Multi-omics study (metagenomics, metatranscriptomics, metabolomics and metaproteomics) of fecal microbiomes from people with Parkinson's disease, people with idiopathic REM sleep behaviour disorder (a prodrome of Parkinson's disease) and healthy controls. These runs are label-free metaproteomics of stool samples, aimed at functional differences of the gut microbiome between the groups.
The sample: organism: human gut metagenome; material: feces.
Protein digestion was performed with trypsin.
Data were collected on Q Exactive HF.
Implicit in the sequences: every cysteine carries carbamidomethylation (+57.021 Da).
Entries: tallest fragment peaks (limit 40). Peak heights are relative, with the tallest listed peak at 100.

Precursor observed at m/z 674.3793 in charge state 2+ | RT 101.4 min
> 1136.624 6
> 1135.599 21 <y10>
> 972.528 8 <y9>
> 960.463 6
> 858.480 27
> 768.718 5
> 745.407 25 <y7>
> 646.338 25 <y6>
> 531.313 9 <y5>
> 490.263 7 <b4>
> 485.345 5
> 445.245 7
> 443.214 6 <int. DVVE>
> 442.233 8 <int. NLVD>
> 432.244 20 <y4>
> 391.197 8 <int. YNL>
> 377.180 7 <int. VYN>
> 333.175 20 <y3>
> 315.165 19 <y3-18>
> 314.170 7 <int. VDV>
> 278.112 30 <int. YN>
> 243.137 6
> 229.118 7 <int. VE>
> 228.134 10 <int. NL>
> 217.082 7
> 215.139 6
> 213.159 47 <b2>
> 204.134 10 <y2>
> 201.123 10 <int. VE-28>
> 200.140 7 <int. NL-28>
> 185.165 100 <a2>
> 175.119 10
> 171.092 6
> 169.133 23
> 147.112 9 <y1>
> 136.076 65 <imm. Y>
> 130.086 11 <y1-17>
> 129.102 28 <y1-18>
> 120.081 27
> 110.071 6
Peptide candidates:
  IVYNLVDVVEGK: firm
Elemental formula: C62H102N14O19
Calculated monoisotopic mass: 1346.7446 Da
Precursor mass error: -0.4 ppm
Bond coverage: 10 of 11
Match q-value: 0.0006
Measured neutral mass: 1346.744 Da